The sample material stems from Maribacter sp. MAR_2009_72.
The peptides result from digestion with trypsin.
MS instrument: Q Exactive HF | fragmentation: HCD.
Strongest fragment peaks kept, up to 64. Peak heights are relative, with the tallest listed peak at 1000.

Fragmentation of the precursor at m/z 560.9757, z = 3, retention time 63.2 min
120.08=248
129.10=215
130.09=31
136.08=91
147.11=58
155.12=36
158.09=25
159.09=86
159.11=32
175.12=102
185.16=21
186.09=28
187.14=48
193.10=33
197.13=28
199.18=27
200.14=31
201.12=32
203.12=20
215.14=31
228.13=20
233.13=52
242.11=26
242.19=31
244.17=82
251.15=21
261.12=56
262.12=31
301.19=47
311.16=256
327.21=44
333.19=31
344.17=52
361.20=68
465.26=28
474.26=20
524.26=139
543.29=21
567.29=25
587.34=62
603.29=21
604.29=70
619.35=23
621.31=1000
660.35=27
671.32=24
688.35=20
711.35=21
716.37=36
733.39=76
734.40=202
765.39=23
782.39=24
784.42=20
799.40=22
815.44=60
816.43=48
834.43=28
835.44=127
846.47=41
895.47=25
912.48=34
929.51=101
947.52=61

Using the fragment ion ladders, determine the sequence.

Precursor m/z = 560.9757, charge = 3+, neutral mass = 1679.905 Da.

The y series is read from the C-terminus and starts from water plus a proton (19.018):
y1 175.12: +156.10 = R
y2 361.20: +186.08 = W
y3 524.26: +163.06 = Y
y4 621.31: +97.05 = P
y5 734.40: +113.09 = L/I
y6 835.44: +101.04 = T
Taking the last y ion from MH+ leaves 845.47 = residues not identified by this step

b ions: N-terminus first, starting mass one proton (1.007):
b2 242.19: +241.18 = possibly K + L/I (order not shown)
b(n) 619.35: +377.16 = residues not identified by this step
b(n) 733.39: +114.04 = N
b(n) 846.47: +113.08 = L/I
b(n) 947.52: +101.05 = T

So far the sequence reads <241.18><377.16>NLTLPYWR, with masses in place of the unread parts. Any L could be I.

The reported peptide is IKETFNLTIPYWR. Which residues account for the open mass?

241.18: IK, 241.179 by calculation
377.16: ETF, 377.159 by calculation
Calculated mass 1679.904 Da; observed 1679.905 Da.

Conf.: 99%
Fragment assignments: 621.31 = y4, 311.16 = y4++, 120.08 = immonium F, 734.40 = y5, 524.26 = y3, 835.44 = y6, 175.12 = y1, 929.51 = b8-H2O, 136.08 = immonium Y, 159.09 = immonium W, 733.39 = b6, 604.29 = y4-NH3, 361.20 = y2, 947.52 = b8, 261.12 = int PY, 233.13 = int PY-CO, 344.17 = y2-NH3, 187.14 = int LT-CO, 846.47 = b7, 716.37 = b6-NH3, 215.14 = int LT, 200.14 = int NL-CO, 262.12 = int FN, 242.19 = b2, 197.13 = int LT-H2O, 465.26 = b8-H2O++, 158.09 = y1-NH3, 619.35 = b5, 474.26 = b8++, 228.13 = int NL, 784.42 = y12++